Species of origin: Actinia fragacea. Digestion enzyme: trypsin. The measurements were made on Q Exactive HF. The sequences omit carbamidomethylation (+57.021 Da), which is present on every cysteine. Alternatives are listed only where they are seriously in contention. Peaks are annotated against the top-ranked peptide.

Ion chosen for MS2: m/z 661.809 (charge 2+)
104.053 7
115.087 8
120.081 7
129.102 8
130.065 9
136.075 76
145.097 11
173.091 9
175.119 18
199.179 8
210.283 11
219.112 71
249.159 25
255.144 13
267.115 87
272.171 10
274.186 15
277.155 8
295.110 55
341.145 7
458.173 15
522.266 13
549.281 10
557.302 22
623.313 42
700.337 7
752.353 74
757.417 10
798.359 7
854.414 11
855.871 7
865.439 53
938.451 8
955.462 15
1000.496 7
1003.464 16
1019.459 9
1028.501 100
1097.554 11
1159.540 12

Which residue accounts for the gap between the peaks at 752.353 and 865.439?
Gap: 113.086 | Match: leucine or isoleucine (L/I) | Residue mass: 113.084

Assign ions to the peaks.
175.119 y1 +R, 272.171 y2 +P, 522.266 y4 +SY, 623.313 y5 +T, 752.353 y6 +E, 865.439 y7 +I, 1028.501 y8 +Y, 1159.540 y9 +M, 295.110 b2 +YM, 458.173 b3 +Y, 255.144 y2-NH3, 267.115 a2, 249.159 int YI-CO, 277.155 int YI, 104.053 imm M, 136.075 imm Y

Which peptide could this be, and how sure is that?
YMYIETSYPR
How sure: high, 99%

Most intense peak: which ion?
Ion y8 is the peak at m/z 1028.501: the last 8 residues (YIETSYPR), charge 1+.

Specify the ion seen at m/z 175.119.
m/z 175.119 is assigned as y1, that is, the last residue (R), charge 1+.

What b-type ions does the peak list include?
b2 and b3.